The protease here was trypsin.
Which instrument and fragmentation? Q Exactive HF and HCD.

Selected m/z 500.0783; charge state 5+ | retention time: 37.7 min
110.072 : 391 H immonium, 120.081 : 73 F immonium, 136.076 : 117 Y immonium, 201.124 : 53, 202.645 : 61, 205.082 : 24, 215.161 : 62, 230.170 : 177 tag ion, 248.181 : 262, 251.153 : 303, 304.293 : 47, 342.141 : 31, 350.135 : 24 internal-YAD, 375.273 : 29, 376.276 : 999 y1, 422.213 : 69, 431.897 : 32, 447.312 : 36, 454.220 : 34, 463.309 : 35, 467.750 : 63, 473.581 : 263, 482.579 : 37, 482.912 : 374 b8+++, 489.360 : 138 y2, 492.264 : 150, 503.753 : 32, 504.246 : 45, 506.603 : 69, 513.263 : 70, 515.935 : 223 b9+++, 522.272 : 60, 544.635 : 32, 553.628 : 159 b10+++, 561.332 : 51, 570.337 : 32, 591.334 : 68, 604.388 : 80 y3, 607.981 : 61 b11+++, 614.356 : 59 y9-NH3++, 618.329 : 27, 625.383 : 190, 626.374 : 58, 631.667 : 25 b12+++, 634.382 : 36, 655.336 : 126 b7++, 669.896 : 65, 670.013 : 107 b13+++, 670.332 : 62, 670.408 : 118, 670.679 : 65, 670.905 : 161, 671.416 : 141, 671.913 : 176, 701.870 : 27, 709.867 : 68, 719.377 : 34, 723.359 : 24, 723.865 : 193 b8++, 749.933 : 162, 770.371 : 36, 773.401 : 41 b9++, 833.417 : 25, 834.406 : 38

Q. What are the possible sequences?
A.
1. [TMT6plex]-DK[TMT6plex]FNEC[Carbamidomethyl]GHVLYADIK[TMT6plex]	very high, 98%

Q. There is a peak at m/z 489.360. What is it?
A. m/z 489.360 is assigned as y2, that is, the last 2 residues (IK), charge 1+.

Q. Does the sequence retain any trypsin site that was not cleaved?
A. 1 (after K2).

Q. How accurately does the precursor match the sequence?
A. Calc. m/z 500.0763, error +4.0 ppm.

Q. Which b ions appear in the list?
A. b7, b8, b9, b10, b11, b12 and b13.